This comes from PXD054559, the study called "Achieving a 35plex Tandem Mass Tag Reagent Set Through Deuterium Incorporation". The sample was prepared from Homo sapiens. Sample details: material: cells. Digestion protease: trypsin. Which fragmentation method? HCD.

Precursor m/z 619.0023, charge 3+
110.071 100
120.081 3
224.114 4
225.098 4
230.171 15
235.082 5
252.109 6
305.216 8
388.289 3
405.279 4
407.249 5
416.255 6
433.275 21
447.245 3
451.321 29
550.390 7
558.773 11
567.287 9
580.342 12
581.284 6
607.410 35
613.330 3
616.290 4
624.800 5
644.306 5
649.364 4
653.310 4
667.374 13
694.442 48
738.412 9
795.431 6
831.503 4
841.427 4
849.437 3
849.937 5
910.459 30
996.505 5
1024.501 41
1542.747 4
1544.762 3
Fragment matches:
m/z 110.071: imm. H
m/z 120.081: imm. F
m/z 224.114: internal NH-CO
m/z 225.098: internal HS
m/z 252.109: internal NH
m/z 305.216: cleaved tag
m/z 405.279: a1
m/z 407.249: y5-H2O^2
m/z 416.255: y5^2
m/z 433.275: b1
m/z 451.321: y1
m/z 550.390: y2
m/z 580.342: b2
m/z 581.284: b8^2
m/z 607.410: y3
m/z 613.330: p-NH3^3
m/z 616.290: b9-NH3^2
m/z 624.800: b9^2
m/z 644.306: b10-H2O^2
m/z 649.364: b3-H2O
m/z 653.310: b10^2
m/z 667.374: b3
m/z 694.442: y4
m/z 738.412: b4
m/z 795.431: b5
m/z 831.503: y5
m/z 910.459: b6
m/z 996.505: a7
m/z 1024.501: b7
Interpretation: [TMTpro]-QFSAGDNHSGVK[TMTpro]
Posterior probability: 99%
PTMs: a TMTpro tag on the N-terminus and a TMTpro tag on K12; Formula: C68[13C]14H129N19[15N]4O25; Calculated mass: 1853.9881 Da; Error: -1.6 ppm; Explained intensity: 87%; Backbone bonds with an ion: 11 of 11; From protein: Sushi domain-containing protein 5 (SUSD5, O60279); Position in protein: 317-328; Species: Homo sapiens; Measured neutral mass: 1853.985 Da